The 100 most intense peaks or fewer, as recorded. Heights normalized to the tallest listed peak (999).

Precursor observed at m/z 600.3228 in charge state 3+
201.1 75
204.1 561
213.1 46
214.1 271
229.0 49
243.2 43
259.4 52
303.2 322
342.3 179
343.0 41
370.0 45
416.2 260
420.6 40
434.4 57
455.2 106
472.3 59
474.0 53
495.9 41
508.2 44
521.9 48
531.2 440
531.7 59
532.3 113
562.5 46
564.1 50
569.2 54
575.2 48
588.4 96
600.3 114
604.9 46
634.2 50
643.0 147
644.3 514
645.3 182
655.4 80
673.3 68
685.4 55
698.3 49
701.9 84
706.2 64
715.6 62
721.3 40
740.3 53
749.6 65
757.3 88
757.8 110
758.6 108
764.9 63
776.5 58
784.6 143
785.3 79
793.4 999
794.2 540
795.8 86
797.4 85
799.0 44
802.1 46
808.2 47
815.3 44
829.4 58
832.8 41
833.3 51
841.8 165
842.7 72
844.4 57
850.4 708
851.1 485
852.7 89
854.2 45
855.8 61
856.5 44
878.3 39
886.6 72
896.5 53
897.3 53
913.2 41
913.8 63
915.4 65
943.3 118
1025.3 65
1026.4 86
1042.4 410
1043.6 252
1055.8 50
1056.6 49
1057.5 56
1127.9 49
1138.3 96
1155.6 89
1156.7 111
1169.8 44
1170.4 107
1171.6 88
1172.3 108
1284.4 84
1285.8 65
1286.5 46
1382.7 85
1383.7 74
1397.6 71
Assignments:
y_2	204.1
y_3	303.2
y_4	416.2
y_5	531.2
y_6	644.3
y_7	757.3
y_8	886.6
y_13(2+)	764.9
y_14(2+)	793.4
y_15(2+)	850.4
b_2	214.1
b_6	655.4
b_9	1042.4
b_9(2+)	521.9
b_10	1155.6
a_3	243.2
a_4	342.3
y_14-H2O(2+) or b_7	784.6
y_6 13C	645.3
b_9 13C	1043.6
Hits:
1. VNGVREEEELIDIVGK, confident, 99%
Modified residues: none | Chemical formula: C77H131N21O28 | Matched intensity: 48% | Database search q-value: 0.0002 | Measured neutral mass: 1797.947 Da | Residues whose order the peaks leave open: V4-E6, G15-K16

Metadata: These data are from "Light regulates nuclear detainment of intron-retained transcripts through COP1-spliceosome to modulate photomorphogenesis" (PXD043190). Biological source: Arabidopsis thaliana. Experimental condition: genotype: DCS6 overexpression (YFP tag); treatment: immunoprecipitation bait DCS6 (YFP tag). Protein digestion was performed with trypsin. Fragmentation by HCD; spectra measured on Orbitrap Fusion. Expect fragment mass errors of up to 0.5 m/z.